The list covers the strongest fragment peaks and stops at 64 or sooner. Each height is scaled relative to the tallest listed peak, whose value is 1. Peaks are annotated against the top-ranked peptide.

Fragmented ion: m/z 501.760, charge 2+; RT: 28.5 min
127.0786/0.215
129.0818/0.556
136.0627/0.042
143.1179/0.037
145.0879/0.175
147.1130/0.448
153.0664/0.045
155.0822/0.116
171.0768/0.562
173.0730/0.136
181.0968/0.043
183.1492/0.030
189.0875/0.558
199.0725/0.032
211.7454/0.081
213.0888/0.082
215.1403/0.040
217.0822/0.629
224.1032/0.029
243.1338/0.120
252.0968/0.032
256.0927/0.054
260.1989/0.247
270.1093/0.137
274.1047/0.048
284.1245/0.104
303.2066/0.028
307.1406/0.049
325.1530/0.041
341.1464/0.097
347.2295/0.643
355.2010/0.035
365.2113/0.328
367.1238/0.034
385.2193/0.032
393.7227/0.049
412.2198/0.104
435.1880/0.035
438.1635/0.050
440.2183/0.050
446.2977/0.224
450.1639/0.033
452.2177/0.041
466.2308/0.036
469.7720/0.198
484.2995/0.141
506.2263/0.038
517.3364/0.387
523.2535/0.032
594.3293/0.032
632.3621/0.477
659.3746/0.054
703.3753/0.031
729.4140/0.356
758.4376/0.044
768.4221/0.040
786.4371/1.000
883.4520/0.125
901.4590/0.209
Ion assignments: {"y1 +K": 147.1130, "y2 +L": 260.1989, "y3 +S": 347.2295, "y4 +V": 446.2977, "y5 +A": 517.3364, "y6 +D": 632.3621, "y7 +P": 729.4140, "y7^2+": 365.2113, "y8 +G": 786.4371, "y8^2+": 393.7227, "y9 +D": 901.4590, "b2 +TD": 217.0822, "b3 +G": 274.1047, "y8-H2O": 768.4221, "y9-H2O": 883.4520, "b2-H2O": 199.0725, "b3-H2O": 256.0927, "a2": 189.0875, "int GP": 155.0822, "int PD": 213.0888, "int DGP": 270.1093, "int PDA": 284.1245, "int GPDA": 341.1464}
Proposed peptide: TDGPDAVSLK
Probability: 99%
PTMs: none
Calculated mass: 1001.5029 Da
Matched intensity: 66%
Backbone bonds with an ion: 9 of 9
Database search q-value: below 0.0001
Source protein: Uncharacterized protein (BruAb1_1798, Q57B70)
Residues: 555-564
Observed mass: 1001.505 Da
Residues the ladder does not order: none

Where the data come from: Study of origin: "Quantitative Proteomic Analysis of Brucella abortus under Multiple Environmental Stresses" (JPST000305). The analysed material came from Brucella abortus. Recorded for this sample: strain: 104-M; material: cells. Protein digestion was performed with trypsin. Data acquired on Q Exactive.